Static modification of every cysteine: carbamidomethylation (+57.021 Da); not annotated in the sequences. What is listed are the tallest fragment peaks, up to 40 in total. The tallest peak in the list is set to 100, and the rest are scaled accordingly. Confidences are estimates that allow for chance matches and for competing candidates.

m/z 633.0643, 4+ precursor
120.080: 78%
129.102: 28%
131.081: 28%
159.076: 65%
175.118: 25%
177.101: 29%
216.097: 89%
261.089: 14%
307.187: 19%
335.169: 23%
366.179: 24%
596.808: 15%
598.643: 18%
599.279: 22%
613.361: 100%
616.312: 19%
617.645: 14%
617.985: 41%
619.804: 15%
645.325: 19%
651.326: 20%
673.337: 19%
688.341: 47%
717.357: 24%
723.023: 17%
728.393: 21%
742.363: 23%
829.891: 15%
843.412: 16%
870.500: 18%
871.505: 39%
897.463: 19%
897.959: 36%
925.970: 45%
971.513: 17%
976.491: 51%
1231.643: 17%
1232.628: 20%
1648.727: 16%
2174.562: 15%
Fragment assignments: y1 +R 175.118, y5 613.361, y5(2+) 307.187, y6 +D 728.393, y7 +D 843.412, y8 +K 971.513, y10 +PY 1231.643, y10(2+) 616.312, y11(2+) +N 673.337, y15(2+) 897.463, y15(3+) 598.643, y16(2+) +G 925.970, y16(3+) 617.645, y17(2+) +T 976.491, y17(3+) 651.326, y19(3+) +SQ 723.023, b2 +TG 159.076, b3 +G 216.097, a2 131.081, imm F 120.080, y15(2+) 13C 897.959
Sequence: TGGFSQTGPTLHNPYKDDPILDR
Estimated confidence: 99%
Elemental formula: C111H169N31O37
Calculated mass: 2528.2296 Da
Precursor error: -0.6 ppm
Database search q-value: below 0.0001
Protein: Acyl-CoA dehydrogenase family member 11 (acdh-11, Q9XWZ2)
Residues: 32-54
Organism: Caenorhabditis elegans
Neutral mass: 2528.228 Da
Residues the ladder does not order: T1-G2, S5-Q6, P9-H12, P14-Y15, P19-D22

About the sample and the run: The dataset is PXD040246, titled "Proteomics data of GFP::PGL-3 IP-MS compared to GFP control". Source species: Caenorhabditis elegans. Proteins were cut into peptides with trypsin. Instrument used: Orbitrap Exploris 480. Fragmentation used: HCD.